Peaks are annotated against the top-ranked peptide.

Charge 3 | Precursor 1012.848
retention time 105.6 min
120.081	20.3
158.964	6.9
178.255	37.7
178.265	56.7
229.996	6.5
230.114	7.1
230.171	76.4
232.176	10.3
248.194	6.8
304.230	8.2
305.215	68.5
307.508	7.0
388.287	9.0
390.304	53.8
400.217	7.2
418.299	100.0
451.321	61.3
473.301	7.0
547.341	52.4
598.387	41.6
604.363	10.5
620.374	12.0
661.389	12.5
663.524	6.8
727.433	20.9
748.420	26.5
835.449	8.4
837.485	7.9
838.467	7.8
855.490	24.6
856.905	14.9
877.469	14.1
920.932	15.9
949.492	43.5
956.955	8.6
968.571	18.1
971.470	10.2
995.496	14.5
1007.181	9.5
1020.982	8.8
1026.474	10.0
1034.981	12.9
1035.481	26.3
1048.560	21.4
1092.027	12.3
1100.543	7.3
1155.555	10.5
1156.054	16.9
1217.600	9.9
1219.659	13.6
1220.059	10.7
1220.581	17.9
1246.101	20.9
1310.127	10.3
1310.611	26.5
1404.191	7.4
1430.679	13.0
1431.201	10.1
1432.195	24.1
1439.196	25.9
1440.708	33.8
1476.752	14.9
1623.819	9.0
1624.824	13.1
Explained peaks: 418.299: b1, 305.215: intact tag, 451.321: y1, 390.304: a1, 547.341: b2, 949.492: b7, 598.387: y2, 748.420: b5, 855.490: y4, 1048.560: b8, 727.433: y3, 120.081: Imm-F, 968.571: y5, 1476.752: y9, 1624.824: y10 M+1, 661.389: b4, 604.363: b3, 1310.127: y20^2, 1007.181: precursor-NH3^3, 1623.819: y10, 835.449: b6, 837.485: y4-H2O, 838.467: y4-NH3, 230.114: internal-QT
Match: [TMTpro]-IEGGSSNVFSMFEQTQIQEFK[TMTpro] with a sodium ion in place of a proton (+21.982 Da) (unlocalised) (90%)
Precursor neutral mass: 3035.522 Da

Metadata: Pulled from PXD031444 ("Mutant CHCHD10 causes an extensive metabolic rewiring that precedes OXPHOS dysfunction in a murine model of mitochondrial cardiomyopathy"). The material is from Mus musculus. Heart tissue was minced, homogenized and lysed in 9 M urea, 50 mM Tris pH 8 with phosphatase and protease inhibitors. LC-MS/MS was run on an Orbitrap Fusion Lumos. The sample: material: heart. Protease for the digest: trypsin. Setup: Orbitrap Fusion Lumos, HCD.